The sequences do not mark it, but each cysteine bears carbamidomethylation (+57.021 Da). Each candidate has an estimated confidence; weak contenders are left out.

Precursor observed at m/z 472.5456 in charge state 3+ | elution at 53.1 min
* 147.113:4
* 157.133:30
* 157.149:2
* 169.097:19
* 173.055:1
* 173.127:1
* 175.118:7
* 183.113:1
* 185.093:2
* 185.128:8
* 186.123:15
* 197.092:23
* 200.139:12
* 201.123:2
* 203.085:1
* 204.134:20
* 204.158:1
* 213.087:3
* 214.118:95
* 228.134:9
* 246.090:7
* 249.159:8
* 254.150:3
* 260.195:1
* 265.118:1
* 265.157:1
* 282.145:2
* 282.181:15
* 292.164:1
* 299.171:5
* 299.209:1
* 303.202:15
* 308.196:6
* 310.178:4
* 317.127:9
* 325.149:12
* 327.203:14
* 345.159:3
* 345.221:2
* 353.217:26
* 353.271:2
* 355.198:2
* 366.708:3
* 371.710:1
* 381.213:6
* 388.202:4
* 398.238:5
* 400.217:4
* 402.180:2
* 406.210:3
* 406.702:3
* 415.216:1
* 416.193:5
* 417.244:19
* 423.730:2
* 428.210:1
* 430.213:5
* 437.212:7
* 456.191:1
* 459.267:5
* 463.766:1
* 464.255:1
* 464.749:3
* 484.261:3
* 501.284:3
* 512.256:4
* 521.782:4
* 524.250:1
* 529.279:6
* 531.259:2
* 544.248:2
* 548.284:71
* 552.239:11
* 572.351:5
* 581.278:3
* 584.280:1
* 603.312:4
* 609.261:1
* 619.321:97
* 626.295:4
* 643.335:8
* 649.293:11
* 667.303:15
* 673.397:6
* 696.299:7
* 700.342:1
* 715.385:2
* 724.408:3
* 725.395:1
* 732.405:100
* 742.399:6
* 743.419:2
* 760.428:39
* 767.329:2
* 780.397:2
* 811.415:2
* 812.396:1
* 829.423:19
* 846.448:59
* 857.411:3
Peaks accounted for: y1 = 175.12, b2 = 292.16, y5^2+ = 325.15, y3 = 437.21, b4 = 524.25, y4 = 552.24, b5 = 581.28, y5 = 649.29, b6 = 696.30, b7 = 767.33
Peptide candidates:
* KYTMGDAPDFDR (high, 90%)
PTMs: none
Chemical formula: C61H90N16O21S
Precursor error: -2.6 ppm
Matched intensity: 6%
Measured neutral mass: 1414.615 Da
Looks chimeric with: VNLAMNVGK (2+, m/z 473.26): y1 = 147.11, y2 = 204.13, b2 = 214.12, y3 = 303.20, b3 = 327.20, b4 = 398.24, y4 = 417.24, b5 = 529.28, y5 = 548.28, y6 = 619.32, y7 = 732.41, y8 = 846.45

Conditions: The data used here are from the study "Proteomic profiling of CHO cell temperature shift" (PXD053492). The sample derives from Cricetulus griseus. The sample: strain: CHO-K1 (monoclonal antibody producing); material: cells; medium: SFM-II; treatment: 37 °C (no shift). Proteolysis: trypsin. Fragmentation: HCD; instrument: Orbitrap Eclipse.